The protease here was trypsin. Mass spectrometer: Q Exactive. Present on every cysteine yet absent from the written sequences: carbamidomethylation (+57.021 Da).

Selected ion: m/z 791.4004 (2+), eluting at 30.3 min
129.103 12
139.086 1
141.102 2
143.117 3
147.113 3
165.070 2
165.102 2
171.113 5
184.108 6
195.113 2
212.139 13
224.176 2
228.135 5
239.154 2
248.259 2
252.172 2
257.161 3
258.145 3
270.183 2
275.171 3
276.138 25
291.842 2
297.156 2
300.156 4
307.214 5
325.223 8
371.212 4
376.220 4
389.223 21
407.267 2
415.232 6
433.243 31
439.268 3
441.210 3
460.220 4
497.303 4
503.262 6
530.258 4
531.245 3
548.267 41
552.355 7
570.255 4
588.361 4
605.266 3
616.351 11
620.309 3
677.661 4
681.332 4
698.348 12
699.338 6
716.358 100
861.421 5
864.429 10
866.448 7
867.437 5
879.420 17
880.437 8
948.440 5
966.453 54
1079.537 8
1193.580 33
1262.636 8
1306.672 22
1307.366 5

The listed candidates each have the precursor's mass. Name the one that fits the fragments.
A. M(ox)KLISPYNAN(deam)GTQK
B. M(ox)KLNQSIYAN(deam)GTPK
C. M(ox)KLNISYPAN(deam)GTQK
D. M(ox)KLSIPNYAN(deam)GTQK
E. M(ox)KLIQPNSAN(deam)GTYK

C, sequence M(ox)KLNISYPAN(deam)GTQK. Matches (b and y ions) = 9 for A, 8 for B, 16 for C, 9 for D and 5 for E.

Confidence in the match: 98%
Annotation: 147.113 = y1; 275.171 = y2; 376.220 = y3; 433.243 = y4; 548.267 = y5; 716.358 = y7; 879.420 = y8; 966.453 = y9; 1079.537 = y10; 1193.580 = y11; 1306.672 = y12; 276.138 = b2; 389.223 = b3; 503.262 = b4; 616.351 = b5; 866.448 = b7; 129.103 = y1-H2O; 257.161 = y2-H2O; 258.145 = y2-NH3; 415.232 = y4-H2O; 530.258 = y5-H2O; 531.245 = y5-NH3; 698.348 = y7-H2O; 699.338 = y7-NH3; 948.440 = y9-H2O; 212.139 = b2-CH4SO; 325.223 = b3-CH4SO; 371.212 = b3-H2O; 439.268 = b4-CH4SO; 552.355 = b5-CH4SO; 228.135 = int. LN; 570.255 = int. PAN(deam)GTQ